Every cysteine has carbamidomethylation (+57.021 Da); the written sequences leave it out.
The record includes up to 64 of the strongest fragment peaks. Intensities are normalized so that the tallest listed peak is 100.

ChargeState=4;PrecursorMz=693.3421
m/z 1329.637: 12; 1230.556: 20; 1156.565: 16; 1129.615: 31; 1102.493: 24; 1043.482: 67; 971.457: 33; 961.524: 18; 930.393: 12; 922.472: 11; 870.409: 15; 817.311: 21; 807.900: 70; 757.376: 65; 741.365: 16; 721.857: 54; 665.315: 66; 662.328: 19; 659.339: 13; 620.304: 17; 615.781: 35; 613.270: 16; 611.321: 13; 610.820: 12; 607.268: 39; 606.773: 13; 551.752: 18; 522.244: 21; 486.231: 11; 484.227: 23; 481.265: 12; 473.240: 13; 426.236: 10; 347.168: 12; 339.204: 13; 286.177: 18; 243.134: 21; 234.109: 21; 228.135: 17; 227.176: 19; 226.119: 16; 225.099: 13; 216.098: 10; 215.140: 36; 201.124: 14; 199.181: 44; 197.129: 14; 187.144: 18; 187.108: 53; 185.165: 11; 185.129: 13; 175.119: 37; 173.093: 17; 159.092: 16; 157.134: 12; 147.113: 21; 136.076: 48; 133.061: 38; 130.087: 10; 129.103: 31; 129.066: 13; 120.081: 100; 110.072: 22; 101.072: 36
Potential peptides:
1) IISHFSQDDLTALVQMTEKEHGDR (prob. 99%)
Modifications: none
Calculated monoisotopic mass: 2769.3392 Da
Mass error: +0.0 ppm
From protein: Activating signal cointegrator 1 complex subunit 3 (ASCC3, Q8N3C0)
Observed mass: 2769.339 Da
Order taken from the database: S3-D9, G22-D23
Assigned peaks: 101.072 is immonium Q, 110.072 is immonium H, 120.081 is immonium F, 157.134 is AL-CO internal, 173.093 is TA internal, 175.119 is y1, 185.129 is AL internal, 187.144 is LT-CO internal, 197.129 is LT-H2O internal, 199.181 is a2, 201.124 is IS internal, 215.140 is LT internal, 216.098 is SQ internal, 225.099 is SH internal, 227.176 is b2, 228.135 is VQ internal, 286.177 is LTA internal, 347.168 is y3, 484.227 is y4, 486.231 is y8++, 522.244 is b9++, 551.752 is y9++, 606.773 is y10-H2O++, 607.268 is y10-NH3++, 613.270 is y5, 615.781 is y10++, 620.304 is b11-H2O++, 665.315 is y11++, 721.857 is y12++, 741.365 is y6, 757.376 is y13++, 807.900 is y14++, 870.409 is y7, 971.457 is y8, 1043.482 is b9, 1102.493 is y9, 1156.565 is b10, 1230.556 is y10

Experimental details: Sample species: Homo sapiens. Conditions of this sample: material: bladder tissue; method: LC-MS/MS, Q Exactive HF. Peptides were produced with trypsin as the protease. Peptides were fragmented with HCD.